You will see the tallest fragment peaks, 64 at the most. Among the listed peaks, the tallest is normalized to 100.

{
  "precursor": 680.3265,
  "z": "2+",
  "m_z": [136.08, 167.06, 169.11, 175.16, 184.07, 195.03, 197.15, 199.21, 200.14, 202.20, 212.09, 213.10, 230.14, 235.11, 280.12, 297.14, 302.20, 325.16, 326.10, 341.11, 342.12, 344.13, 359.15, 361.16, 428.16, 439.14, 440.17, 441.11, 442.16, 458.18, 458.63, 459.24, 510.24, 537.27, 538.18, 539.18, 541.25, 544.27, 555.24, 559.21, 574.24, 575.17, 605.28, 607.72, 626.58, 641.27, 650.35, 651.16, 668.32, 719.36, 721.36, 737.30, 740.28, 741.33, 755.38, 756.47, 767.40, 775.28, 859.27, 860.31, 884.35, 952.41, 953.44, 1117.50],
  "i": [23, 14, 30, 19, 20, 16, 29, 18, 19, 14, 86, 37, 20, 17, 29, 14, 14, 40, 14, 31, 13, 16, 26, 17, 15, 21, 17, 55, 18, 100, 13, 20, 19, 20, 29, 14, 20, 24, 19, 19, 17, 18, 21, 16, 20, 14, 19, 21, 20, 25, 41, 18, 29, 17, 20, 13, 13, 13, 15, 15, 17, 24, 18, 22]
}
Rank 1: QTEPVLSM[+15.9949]PNLD (prob. 0.99)
Molecular formula: C57H94N14O22S | Calculated mass: 1358.6388 Da | Backbone bonds with an ion: 7 of 11 | Observed mass: 1358.638 Da
Ions assigned:
| m/z | ion |
|---|---|
| 458.18 | y4 |
| 212.09 | b2-H2O |
| 441.11 | y4-NH3 |
| 341.11 | b3-H2O |
| 538.18 | b5-NH3 |
| 359.15 | b3 |
| 439.14 | b4-NH3 |
| 605.28 | y5 |
| 230.14 | b2 |
| 668.32 | b6 |
| 537.27 | b5-H2O |
| 755.38 | b7 |
| 650.35 | b6-H2O |
| 555.24 | b5 |
| 737.30 | b7-H2O |
| 442.16 | y4-NH3 13C |
| 884.35 | b8-H2O |
| 361.16 | y3 |
| 344.13 | y3-NH3 |
| 428.16 | a4 |
| 202.20 | a2 |

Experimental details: The sample derives from Trichodesmium erythraeum IMS101. The sample: strain: IMS101. Digest: trypsin. Instrument of acquisition: Orbitrap Fusion. Low-resolution MS/MS; allow 0.5 m/z on fragment masses.